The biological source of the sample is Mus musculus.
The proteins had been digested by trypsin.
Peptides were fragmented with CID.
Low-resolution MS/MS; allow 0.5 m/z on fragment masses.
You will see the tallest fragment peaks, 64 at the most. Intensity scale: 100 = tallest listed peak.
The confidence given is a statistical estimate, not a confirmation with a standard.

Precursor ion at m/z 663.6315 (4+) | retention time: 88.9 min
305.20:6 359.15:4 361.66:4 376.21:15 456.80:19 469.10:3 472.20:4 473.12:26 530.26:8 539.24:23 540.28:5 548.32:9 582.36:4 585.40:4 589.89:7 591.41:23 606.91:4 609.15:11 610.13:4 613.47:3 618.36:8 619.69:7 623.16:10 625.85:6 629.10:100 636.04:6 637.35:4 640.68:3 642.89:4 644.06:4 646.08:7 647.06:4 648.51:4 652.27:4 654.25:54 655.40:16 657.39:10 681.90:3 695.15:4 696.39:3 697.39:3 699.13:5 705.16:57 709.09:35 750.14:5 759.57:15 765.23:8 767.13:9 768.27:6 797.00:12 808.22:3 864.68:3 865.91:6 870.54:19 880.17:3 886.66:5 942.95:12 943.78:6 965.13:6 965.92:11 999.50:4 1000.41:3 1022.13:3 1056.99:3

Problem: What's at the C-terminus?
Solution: K, that is, lysine.

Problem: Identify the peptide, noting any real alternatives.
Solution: [+229.1629]-EIHLW[+3.9949]FK[+229.1629]PEELIDYK[+229.1629]
P(correct): 90%

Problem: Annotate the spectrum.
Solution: y1 (376.21), y2 (539.24), y3 (654.25), y8++ (618.36), y9++ (797.00), y10++ (870.54), y11++ (965.92), y12++ (1022.13), y14+++ (765.23), b2 (472.20), b4++ (361.66), b5++ (456.80), b7++ (709.09), b7+++ (473.12), b9+++ (548.32), b10+++ (591.41), b11++ (942.95), b11+++ (629.10), b12++ (999.50), b13++ (1056.99), b13+++ (705.16), b3 or y8-H2O++ (609.15), y2 iso1 (540.28), y3 iso1 (655.40)

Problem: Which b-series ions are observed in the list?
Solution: b2, b4, b5, b7, b9, b10, b11, b12 and b13.

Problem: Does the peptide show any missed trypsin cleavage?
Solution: Missed cleavages: none.